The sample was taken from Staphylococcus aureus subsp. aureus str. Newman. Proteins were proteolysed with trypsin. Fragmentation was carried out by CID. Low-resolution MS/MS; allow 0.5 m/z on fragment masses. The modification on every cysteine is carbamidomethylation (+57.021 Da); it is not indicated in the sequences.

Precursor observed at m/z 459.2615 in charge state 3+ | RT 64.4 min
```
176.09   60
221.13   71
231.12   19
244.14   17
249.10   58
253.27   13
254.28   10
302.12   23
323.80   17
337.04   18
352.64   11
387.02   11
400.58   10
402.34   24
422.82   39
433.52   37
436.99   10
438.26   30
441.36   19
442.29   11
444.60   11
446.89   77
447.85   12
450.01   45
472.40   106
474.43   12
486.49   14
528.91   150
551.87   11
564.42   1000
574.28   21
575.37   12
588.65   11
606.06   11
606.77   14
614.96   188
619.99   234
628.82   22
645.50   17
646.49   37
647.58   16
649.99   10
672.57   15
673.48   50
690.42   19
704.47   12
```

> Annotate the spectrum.
646.49 = y6 | 422.82 = y8^2+ | 472.40 = y9^2+ | 528.91 = y10^2+ | 564.42 = y11^2+ | 614.96 = y12^2+ | 249.10 = b2 | 433.52 = b4 | 221.13 = a2 | 647.58 = y6 13C

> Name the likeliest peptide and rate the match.
FTALVVVGDKNGR
Confidence: 0.99

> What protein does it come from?
Small ribosomal subunit protein uS5 (rpsE, A6QJ75), residues 33 to 45.

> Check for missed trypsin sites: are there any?
The count is 1, after K10.

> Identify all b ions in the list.
b2 and b4.